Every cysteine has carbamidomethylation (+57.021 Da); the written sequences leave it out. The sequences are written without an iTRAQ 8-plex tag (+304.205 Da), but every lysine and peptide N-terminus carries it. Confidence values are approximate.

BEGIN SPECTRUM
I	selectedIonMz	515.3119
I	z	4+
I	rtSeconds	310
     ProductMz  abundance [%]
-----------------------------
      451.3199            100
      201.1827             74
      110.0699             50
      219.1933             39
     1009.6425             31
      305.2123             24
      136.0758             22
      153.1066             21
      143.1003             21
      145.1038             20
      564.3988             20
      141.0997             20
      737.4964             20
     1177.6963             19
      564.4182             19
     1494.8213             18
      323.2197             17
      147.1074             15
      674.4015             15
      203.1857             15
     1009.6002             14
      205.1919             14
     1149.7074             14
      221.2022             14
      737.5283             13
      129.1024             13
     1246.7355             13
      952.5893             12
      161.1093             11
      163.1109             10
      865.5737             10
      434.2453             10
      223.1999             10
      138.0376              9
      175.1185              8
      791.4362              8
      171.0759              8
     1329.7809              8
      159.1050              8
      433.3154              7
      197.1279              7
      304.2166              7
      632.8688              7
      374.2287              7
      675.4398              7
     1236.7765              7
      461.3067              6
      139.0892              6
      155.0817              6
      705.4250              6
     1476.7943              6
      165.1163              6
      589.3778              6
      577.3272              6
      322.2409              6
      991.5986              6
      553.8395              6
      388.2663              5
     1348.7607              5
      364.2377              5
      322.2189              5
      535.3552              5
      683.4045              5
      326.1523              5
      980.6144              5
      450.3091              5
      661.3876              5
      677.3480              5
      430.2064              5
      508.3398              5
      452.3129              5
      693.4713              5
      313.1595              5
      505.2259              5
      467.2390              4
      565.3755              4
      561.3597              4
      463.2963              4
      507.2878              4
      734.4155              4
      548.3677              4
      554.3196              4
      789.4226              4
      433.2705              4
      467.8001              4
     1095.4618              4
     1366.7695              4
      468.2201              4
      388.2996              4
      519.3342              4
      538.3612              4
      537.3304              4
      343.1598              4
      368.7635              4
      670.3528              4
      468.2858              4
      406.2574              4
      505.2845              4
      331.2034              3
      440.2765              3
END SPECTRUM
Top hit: KQSGPASTEIK
Confidence: 0.99
Modified residues: only the fixed ones; Molecular formula: C69[13C]21H156N23[15N]3O27; Theoretical neutral mass: 2057.2249 Da; Backbone bonds with an ion: 10 of 10; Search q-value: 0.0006; Protein: Protein disulfide-isomerase (Ahy_A07g033739, A0A445C9Y8); Protein's organism: Arachis hypogaea; Precursor neutral mass: 2057.218 Da; Residues whose order the peaks leave open: none
Peaks accounted for: 305.2123 intact tag; 451.3199 y1; 467.8001 b3-H2O++; 468.2858 b3-NH3++; 553.8395 b5++; 564.3988 y2; 632.8688 b7++; 674.4015 b8-H2O++; 675.4398 y3-H2O; 683.4045 b8++; 737.4964 b1; 865.5737 b2; 952.5893 b3; 991.5986 b4-H2O; 1009.6425 b4; 1149.7074 a6; 1177.6963 b6; 1246.7355 b7-H2O; 1348.7607 b8-NH3; 1476.7943 b9-H2O; 1494.8213 b9

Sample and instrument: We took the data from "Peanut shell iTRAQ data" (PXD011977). Taxon: Arachis hypogaea. Experimental condition: run type: fraction series; material: shell; extract: high-pH reversed-phase peptide fraction; itraq channels: mixed treatment conditions. Digested with trypsin. MS used: TripleTOF 5600.